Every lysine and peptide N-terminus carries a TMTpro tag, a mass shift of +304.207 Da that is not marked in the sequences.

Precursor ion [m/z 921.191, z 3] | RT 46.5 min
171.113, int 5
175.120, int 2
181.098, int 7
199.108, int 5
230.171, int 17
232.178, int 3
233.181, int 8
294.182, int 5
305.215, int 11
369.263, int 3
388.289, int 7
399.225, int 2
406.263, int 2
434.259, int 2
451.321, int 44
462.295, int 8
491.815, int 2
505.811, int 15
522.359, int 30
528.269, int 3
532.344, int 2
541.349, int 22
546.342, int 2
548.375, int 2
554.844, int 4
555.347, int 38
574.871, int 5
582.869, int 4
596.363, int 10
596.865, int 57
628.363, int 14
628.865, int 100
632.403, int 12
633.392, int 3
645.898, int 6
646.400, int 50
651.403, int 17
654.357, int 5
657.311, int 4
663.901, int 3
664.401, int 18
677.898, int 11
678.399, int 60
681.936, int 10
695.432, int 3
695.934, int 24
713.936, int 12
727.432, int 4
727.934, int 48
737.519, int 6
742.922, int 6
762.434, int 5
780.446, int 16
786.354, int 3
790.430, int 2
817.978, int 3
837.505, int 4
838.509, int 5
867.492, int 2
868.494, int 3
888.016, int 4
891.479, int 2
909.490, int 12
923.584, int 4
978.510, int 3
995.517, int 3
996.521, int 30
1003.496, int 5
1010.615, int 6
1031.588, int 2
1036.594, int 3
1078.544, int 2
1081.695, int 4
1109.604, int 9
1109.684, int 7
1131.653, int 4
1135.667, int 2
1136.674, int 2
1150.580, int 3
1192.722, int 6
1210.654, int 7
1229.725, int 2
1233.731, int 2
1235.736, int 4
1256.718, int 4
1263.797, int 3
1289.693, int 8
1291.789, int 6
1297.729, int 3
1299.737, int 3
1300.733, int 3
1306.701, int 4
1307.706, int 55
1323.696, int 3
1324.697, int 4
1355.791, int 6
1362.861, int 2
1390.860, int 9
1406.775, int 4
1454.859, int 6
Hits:
1. KGESVM[+15.9949]VVPTLSEEEAK, probability 99%
PTMs: oxidation on M6 | Molecular formula: C102[13C]21H208N22[15N]6O39S | Explained intensity: 60% | Bond coverage: 15 of 16 | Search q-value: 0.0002 | Organism: Mus musculus
Annotated peaks:
y1+: 451.32
y2+: 522.36
y3+: 651.40
y4+: 780.45
y5+: 909.49
y6+: 996.52
y7+: 1109.60
y8+: 1210.65
y9+: 1307.71
y9++: 654.36
y10+: 1406.78
b1+: 737.52
b1++: 369.26
b3+: 923.58
b3++: 462.30
b4+: 1010.62
b4++: 505.81
b5+: 1109.68
b5++: 555.35
b6+: 1256.72
b6++: 628.87
b7+: 1355.79
b7++: 678.40
b8+: 1454.86
b8++: 727.93
y3-H2O+: 633.39
y4-H2O+: 762.43
y5-H2O+: 891.48
y6-H2O+: 978.51
y9-H2O+: 1289.69
b5-H2O++: 546.34
b6-CH4SO+: 1192.72
b7-CH4SO+: 1291.79
b8-CH4SO+: 1390.86
b10-H2O++: 817.98
a5+: 1081.70
internal-PT-CO: 171.11
internal-PT-H2O: 181.10
internal-PT: 199.11
internal-PTLS: 399.23
internal-PTLSE: 528.27
internal-PTLSEE: 657.31
intact tag: 305.22

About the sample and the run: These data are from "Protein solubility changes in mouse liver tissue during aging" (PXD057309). Species sampled: Mus musculus. Experimental condition: run type: fraction series; material: liver; fraction: 40. Cleavage enzyme: trypsin. Spectra from Orbitrap Exploris 480, fragmentation method HCD.